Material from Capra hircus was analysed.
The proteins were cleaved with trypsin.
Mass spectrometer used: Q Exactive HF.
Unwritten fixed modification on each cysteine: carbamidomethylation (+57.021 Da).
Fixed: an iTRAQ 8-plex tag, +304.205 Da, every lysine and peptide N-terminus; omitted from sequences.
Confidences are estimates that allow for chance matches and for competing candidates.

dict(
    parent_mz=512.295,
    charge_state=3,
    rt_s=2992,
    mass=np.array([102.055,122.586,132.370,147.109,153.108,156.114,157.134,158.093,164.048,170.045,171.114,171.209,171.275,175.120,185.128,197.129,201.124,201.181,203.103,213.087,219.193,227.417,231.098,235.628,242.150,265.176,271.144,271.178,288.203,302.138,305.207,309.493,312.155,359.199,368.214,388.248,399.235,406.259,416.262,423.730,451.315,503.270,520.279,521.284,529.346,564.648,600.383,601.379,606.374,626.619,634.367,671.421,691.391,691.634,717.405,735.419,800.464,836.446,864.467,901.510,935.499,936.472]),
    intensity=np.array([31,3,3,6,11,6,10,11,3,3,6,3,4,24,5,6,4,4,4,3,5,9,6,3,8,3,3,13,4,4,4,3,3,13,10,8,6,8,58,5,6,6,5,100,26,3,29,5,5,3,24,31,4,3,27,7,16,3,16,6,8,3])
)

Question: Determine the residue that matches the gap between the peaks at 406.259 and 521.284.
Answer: That is a gap of 115.025, so it matches aspartate (D) (residue mass 115.027).

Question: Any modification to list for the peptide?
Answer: None.

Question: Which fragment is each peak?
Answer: y1 +R = 175.120, y2 +L = 288.203, y4 +GA = 416.262, y5 +L = 529.346, y5^2+ = 265.176, y6 +A = 600.383, y7 +A = 671.421, y8 +E = 800.464, y9 +T = 901.510, b1 +T = 406.259, b2 +D = 521.284, b3 +I = 634.367, b4 +T = 735.419, b5 +E = 864.467, b6 +A = 935.499, y1-NH3 = 158.093, y2-NH3 = 271.178, y4-NH3 = 399.235, b4-H2O = 717.405, a3 = 606.374, int(AL-CO) = 157.134, int(LG) = 171.114, int(AL) = 185.128, int(TE-CO) = 203.103, int(TE-H2O) = 213.087, int(TE) = 231.098, int(ALG) = 242.150, Imm-E = 102.055

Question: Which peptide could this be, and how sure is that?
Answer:
- TDITEAALGALR - high

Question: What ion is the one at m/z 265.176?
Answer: m/z 265.176 represents y5^2+, namely the last 5 residues (LGALR), charge 2+.

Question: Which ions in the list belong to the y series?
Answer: y1, y2, y4, y5, y6, y7, y8 and y9.

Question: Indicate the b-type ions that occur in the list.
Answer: b1, b2, b3, b4, b5 and b6.

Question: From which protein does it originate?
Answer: NADPH:adrenodoxin oxidoreductase, mitochondrial (FDXR, A0A452EV68), residues 206 to 217 (shared; other genes: 3).